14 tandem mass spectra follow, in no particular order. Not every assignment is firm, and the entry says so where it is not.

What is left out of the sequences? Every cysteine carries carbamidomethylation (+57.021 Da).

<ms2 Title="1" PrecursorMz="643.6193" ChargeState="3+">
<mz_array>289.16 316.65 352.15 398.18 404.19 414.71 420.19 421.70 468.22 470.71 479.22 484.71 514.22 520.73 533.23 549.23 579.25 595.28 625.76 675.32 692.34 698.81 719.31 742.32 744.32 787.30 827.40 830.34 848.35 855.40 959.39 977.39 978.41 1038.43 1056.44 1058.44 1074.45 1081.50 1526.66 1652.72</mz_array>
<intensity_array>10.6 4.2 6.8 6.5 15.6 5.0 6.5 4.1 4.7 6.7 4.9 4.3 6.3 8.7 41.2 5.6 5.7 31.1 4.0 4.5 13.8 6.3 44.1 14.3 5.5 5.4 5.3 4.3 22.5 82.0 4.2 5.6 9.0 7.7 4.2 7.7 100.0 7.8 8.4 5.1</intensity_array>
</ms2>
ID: YPHESQLPEEWEN[+0.9840]NR
Confidence: moderate, 65%
Lower-ranked matches: YPHESQLPEEWENN[+0.9840]R - very weak, 35%
Localization is not certain.
Fragment annotation, assuming the first:
  289.16 y2
  398.18 b3
  404.19 y3
  468.22 b8-NH3++
  533.23 y4
  579.25 int PHESQ
  692.34 int PHESQL
  698.81 b11++
  719.31 y5
  742.32 b6
  827.40 a7
  830.34 y6-H2O
  848.35 y6
  855.40 b7
  959.39 y7-H2O
  977.39 y7
  1056.44 y8-H2O
  1074.45 y8
  1081.50 b9

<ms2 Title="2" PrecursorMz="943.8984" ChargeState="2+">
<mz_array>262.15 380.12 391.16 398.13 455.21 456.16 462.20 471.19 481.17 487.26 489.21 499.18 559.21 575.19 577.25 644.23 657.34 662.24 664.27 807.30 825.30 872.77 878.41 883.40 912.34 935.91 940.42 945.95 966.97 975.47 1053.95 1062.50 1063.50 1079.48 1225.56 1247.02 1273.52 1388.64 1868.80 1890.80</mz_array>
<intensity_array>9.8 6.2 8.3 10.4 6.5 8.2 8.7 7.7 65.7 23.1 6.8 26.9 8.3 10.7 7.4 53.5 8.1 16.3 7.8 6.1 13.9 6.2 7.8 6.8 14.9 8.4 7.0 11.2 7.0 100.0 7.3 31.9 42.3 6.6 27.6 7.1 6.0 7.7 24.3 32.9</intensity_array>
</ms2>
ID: N[-17.0265]NEGTYYSPNYNPQSR
Confidence: very weak, 35%
Lower-ranked matches: NN[-17.0265]EGTYYSPNYNPQSR - very weak, 35%; none of these - very weak, 30%
Localization is not certain.
Fragment annotation, assuming the first:
  262.15 y2
  380.12 b4-H2O
  398.13 b4
  471.19 a5
  481.17 b5-H2O
  487.26 y4
  489.21 int PNYN
  499.18 b5
  644.23 b6-H2O
  662.24 b6
  807.30 b7-H2O
  825.30 b7
  878.41 y7
  912.34 b8
  975.47 y8
  1062.50 y9
  1063.50 y9 isotope
  1225.56 y10
  1388.64 y11

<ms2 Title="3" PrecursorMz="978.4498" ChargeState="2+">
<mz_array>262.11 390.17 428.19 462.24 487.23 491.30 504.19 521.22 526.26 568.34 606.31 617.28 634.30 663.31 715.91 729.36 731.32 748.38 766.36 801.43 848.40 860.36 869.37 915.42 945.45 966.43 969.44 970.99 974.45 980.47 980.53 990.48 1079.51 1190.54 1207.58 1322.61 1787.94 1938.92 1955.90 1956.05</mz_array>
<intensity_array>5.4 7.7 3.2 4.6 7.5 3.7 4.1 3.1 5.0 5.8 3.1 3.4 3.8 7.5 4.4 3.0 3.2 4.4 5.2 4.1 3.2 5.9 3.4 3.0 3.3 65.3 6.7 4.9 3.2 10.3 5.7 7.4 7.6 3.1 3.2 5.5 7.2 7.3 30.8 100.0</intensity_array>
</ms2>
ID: FNQMLN[+0.9840]QIPNDYQSSR
Confidence: strong, 85%
Lower-ranked matches: none of these - very weak, 15%
Fragment annotation:
  390.17 b3
  504.19 b4-NH3
  521.22 b4
  606.31 a5
  617.28 b5-NH3
  634.30 b5
  731.32 b6-H2O
  860.36 b7-NH3
  869.37 y7
  966.43 y8
  969.44 prec-H2O++
  990.48 b8
  1079.51 y9
  1190.54 y10-NH3
  1207.58 y10
  1322.61 y11
  1955.90 prec

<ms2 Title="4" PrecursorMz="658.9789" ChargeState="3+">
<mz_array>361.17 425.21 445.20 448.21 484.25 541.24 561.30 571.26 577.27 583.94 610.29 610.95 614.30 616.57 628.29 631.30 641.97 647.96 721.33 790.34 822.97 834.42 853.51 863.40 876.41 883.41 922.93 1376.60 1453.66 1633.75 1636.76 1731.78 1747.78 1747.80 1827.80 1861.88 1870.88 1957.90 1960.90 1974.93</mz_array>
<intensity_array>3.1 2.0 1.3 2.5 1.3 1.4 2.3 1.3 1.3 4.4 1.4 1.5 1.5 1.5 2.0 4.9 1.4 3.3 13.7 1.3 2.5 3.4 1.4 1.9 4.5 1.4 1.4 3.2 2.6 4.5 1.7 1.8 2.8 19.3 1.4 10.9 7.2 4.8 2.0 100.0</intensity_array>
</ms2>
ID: NLNEKDYELLCLDGTR with a sodium ion in place of a proton (+21.982 Da) (unlocalised)
Confidence: strong, 90%
Lower-ranked matches: -
Fragment annotation:
  361.17 y6++
  448.21 y4
  541.24 y9-NH3++
  561.30 y5
  571.26 b9++
  631.30 y10++
  721.33 y6
  834.42 y7
  1376.60 y11
  1633.75 y13
  1747.80 y14
  1974.93 prec

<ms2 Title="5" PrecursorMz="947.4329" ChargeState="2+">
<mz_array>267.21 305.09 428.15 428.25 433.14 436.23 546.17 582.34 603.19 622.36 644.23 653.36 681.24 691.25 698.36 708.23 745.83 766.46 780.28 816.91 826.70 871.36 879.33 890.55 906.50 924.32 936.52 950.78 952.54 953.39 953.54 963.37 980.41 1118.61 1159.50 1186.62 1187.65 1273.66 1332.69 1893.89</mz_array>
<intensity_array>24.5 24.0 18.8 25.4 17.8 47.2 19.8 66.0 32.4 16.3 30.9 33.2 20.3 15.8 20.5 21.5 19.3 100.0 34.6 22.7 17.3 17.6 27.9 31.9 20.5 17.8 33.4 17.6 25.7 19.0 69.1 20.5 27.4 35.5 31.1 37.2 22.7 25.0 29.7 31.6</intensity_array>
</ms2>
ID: MMGDEGSAYWIAHQAVK
Confidence: strong, 90%
Lower-ranked matches: -
Cleavage: one end was not made by the enzyme
Fragment annotation:
  428.25 y4-NH3
  433.14 int MGDE
  436.23 int HQAV
  546.17 b5-H2O
  582.34 y5
  603.19 b6-H2O
  653.36 y6
  708.23 b7
  766.46 y7
  924.32 b9-H2O
  952.54 y8
  1186.62 y10
  1273.66 y11

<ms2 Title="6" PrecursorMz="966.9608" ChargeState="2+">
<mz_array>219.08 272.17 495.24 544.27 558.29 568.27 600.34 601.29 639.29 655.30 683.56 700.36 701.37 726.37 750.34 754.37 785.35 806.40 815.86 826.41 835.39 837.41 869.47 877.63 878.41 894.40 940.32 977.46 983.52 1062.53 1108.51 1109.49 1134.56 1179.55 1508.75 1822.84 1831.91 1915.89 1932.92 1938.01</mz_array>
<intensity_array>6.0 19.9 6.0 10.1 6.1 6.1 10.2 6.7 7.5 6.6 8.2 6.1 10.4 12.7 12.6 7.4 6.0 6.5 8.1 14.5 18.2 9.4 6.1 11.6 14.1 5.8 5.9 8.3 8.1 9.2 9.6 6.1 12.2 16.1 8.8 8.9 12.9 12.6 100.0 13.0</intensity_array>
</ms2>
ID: IGT[-18.0106]DGTQVAMVQFTDDPR
Confidence: very weak, 15%
Lower-ranked matches: IGTD[-18.0106]GTQVAMVQFTDDPR - very weak, 15%; IGTDGT[-18.0106]QVAMVQFTDDPR - very weak, 10%; none of these - weak, 60%
Localization is not certain.
Fragment annotation, assuming the first:
  272.17 y2
  655.30 b7
  750.34 y6
  754.37 b8
  878.41 y7
  977.46 y8
  1108.51 y9
  1179.55 y10
  1932.92 prec

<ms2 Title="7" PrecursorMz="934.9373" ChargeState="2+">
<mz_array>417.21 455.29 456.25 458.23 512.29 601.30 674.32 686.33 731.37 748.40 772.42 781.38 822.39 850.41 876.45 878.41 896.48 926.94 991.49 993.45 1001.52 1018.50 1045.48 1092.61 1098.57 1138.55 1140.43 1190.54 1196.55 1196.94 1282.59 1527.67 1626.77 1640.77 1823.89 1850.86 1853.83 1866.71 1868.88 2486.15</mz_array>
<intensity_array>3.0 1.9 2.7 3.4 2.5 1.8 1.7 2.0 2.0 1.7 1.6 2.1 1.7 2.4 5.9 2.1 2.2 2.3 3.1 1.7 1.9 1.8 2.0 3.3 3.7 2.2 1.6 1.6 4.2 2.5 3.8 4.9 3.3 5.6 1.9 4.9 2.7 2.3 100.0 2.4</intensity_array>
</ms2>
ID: IDINMSGFN[+0.9840]ETDDLKR
Confidence: very strong, 98%
Lower-ranked matches: -
Fragment annotation:
  456.25 b4
  674.32 b6
  850.41 a8
  876.45 y7
  878.41 b8
  991.49 y8
  993.45 b9
  1138.55 y9
  1282.59 y11
  1527.67 y13
  1640.77 y14
  1868.88 prec

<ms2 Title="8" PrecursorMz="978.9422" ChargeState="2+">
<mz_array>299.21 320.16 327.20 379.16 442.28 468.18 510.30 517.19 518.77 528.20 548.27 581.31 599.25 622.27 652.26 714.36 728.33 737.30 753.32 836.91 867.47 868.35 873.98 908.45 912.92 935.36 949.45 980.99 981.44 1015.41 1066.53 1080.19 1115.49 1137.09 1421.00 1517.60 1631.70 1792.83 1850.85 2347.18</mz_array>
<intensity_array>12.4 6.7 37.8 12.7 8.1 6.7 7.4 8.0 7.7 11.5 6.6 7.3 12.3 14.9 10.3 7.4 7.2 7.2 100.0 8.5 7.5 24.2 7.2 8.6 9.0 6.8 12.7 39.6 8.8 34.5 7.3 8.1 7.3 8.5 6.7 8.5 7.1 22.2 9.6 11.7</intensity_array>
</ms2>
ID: NLVINCEVFDPQEHEN
Confidence: very strong, 99%
Lower-ranked matches: -
Cleavage: one end was not made by the enzyme
Fragment annotation:
  299.21 a3
  327.20 b3
  528.20 y4
  622.27 y10++
  714.36 b6
  753.32 y6
  868.35 y7
  912.92 b15++
  1015.41 y8
  1517.60 y12

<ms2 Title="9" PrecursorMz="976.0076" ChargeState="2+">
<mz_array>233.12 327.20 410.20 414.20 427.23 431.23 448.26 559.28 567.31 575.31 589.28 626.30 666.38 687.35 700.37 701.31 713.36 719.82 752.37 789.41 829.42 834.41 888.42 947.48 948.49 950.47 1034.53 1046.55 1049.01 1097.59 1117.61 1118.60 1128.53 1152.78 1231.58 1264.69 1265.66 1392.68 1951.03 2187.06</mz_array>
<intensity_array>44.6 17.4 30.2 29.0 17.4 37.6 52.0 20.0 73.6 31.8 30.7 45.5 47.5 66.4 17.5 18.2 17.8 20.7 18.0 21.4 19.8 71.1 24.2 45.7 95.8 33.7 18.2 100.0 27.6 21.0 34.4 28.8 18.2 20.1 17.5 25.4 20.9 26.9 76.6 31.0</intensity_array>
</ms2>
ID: [+26.0157]-SFIGQQFAVGSHVYSVAK
Confidence: strong, 85%
Lower-ranked matches: none of these - very weak, 15%
Fragment annotation:
  427.23 int IGQQ
  431.23 b4
  559.28 b5
  567.31 y5
  666.38 y6
  687.35 b6
  752.37 y14-NH3++
  789.41 y15++
  834.41 b7
  888.42 b8-NH3
  947.48 y9
  1046.55 y10
  1117.61 y11
  1264.69 y12

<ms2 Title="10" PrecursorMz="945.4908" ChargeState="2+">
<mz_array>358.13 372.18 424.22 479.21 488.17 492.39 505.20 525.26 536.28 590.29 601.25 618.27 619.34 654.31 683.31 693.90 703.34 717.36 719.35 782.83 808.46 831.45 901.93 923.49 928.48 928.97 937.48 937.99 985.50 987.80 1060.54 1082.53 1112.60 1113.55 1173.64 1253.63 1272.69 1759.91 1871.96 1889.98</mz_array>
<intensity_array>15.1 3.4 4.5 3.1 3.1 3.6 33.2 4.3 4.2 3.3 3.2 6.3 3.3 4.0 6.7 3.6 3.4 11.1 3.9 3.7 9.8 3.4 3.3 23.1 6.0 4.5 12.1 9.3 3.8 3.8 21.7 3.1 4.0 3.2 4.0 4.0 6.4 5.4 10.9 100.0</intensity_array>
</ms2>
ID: NNEFIVIHN[+0.9840]GIITNYK
Confidence: very strong, 99%
Lower-ranked matches: -
Fragment annotation:
  358.13 b3
  424.22 y3
  488.17 b4-NH3
  505.20 b4
  525.26 y4
  717.36 b6
  808.46 y7
  831.45 y14++
  923.49 y8
  1060.54 y9
  1082.53 b9
  1173.64 y10
  1272.69 y11

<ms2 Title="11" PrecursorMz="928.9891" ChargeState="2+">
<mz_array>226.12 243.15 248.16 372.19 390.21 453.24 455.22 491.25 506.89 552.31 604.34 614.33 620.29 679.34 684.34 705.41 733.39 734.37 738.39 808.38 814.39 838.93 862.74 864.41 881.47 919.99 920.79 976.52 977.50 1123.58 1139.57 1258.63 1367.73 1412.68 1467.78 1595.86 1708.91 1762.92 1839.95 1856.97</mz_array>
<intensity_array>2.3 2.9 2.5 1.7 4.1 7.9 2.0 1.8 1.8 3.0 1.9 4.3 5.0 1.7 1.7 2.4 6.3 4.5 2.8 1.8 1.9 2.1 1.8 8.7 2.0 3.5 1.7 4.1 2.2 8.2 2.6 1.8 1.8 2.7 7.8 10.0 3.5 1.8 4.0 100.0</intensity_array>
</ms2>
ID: FNKPFVFLMIEQ[+0.9840]NTK
Confidence: weak, 55%
Lower-ranked matches: FNKPFVFLMIEQN[+0.9840]TK - weak, 40%
Localization is not certain.
Fragment annotation, assuming the first:
  248.16 y2
  390.21 b3
  491.25 y4
  620.29 y5
  733.39 b6
  734.37 y12++
  864.41 y7
  919.99 prec-H2O++
  976.52 b8-NH3
  977.50 y8
  1467.78 y12
  1595.86 y13
  1856.97 prec

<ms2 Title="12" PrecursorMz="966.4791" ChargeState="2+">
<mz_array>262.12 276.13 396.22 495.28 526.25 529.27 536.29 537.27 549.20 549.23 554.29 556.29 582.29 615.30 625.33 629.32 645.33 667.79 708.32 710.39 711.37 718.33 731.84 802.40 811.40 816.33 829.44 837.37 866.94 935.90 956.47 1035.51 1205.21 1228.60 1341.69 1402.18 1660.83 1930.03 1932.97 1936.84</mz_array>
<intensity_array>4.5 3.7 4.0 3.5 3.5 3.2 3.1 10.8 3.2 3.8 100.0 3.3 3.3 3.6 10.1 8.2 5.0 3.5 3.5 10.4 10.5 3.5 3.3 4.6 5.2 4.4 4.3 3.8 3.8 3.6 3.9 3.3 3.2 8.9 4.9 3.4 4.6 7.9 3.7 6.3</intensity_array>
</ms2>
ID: NVSINTVTYEWAPPVQN
Confidence: strong, 90%
Lower-ranked matches: -
Cleavage: one end was not made by the enzyme
Fragment annotation:
  396.22 b4-H2O
  537.27 y5-NH3
  554.29 y5
  625.33 y6
  629.32 b6
  711.37 b7-NH3
  811.40 y7
  829.44 b8

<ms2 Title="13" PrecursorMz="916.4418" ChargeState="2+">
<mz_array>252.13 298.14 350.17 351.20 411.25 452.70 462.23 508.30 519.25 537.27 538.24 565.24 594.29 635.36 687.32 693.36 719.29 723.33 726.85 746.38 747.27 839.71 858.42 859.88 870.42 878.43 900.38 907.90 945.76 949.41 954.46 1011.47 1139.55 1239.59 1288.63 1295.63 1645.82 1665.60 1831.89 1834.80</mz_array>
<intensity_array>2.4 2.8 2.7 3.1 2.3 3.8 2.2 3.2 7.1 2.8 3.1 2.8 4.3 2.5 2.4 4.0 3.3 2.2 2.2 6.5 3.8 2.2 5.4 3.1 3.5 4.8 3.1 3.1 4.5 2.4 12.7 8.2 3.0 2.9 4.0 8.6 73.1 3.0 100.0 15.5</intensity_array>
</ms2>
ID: GEPGPVGVQGPP[+15.9949]GPAGEEGK
Confidence: very weak, 35%
Lower-ranked matches: none of these - moderate, 65%
Fragment annotation:
  252.13 int PGP
  351.20 int PGPV
  519.25 y5
  537.27 b6
  594.29 b7
  687.32 y7
  693.36 b8
  746.38 y16++
  878.43 b10
  954.46 y10
  1011.47 y11
  1139.55 y12
  1295.63 y14
  1645.82 y18
  1831.89 prec

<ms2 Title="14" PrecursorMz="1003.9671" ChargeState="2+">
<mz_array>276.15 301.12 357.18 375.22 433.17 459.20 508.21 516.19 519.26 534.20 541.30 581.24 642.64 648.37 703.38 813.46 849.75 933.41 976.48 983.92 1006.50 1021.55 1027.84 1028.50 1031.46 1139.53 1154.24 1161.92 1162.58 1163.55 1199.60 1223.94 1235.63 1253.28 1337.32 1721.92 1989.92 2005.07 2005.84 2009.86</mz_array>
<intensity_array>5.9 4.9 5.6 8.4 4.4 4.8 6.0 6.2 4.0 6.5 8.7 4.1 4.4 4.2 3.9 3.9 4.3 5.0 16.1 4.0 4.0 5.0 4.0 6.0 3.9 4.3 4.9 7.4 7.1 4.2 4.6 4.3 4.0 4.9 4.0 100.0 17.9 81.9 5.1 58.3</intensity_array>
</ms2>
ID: MVSDINNAWGCLE[+14.0157]QVEK
Confidence: very weak, 35%
Lower-ranked matches: none of these - moderate, 65%
Fragment annotation:
  276.15 y2
  375.22 y3
  433.17 b4
  976.48 y8
  1031.46 b9
  1162.58 y9

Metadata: Sample source (organism): Homo sapiens. Tissue ground in liquid nitrogen, lysed in Triton X-100 buffer with protease inhibitors, acetone precipitated, trypsin digested, reduced and alkylated, desalted on Strata X SPE; Khib peptide enrichment for the modification analysis; timsTOF Pro LC-MS/MS. Peptides were generated by digestion with trypsin. Instrument = timsTOF Pro. Processing: isotope clusters collapsed and converted to charge 1; other peaks left as measured.